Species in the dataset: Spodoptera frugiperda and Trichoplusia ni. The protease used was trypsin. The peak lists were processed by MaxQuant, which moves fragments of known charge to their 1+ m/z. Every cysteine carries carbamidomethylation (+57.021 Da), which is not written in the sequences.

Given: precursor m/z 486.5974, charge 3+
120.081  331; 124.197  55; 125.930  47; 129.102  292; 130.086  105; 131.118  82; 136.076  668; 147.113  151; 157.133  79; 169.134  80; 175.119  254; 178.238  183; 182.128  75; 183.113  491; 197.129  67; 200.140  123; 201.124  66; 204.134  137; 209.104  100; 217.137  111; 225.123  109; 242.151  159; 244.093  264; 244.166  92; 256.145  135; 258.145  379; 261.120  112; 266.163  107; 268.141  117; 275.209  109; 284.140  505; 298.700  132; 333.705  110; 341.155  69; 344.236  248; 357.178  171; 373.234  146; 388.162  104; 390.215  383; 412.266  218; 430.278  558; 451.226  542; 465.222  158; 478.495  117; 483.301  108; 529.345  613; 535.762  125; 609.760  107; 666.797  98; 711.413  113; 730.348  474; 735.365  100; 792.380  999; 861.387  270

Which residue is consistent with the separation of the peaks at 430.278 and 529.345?
The gap amounts to 99.067; the matching residue is valine (V) at residue mass 99.068.

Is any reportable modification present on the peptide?
Yes. Present: cyclisation to pyroglutamate on the N-terminus.

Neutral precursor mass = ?
1456.770 Da. Working: subtract the proton mass 1.00728 from the m/z, then multiply by 3.

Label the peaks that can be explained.
* 792.380 = b(7)
* 529.345 = y(5)
* 430.278 = y(4)
* 175.119 = y(1)
* 412.266 = y(4)-H2O
* 465.222 = b(8) 2+
* 268.141 = b(2)
* 333.705 = y(6) 2+

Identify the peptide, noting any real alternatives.
1) (pyro)-QRPSPWGHVIAAR, probability 99%

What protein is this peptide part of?
Acetyl-CoA carboxylase isoform X1 (LOC118280471, A0A9R0E1S2, Spodoptera frugiperda), residues 526 to 538; the same sequence is also encoded elsewhere (other genes: 2).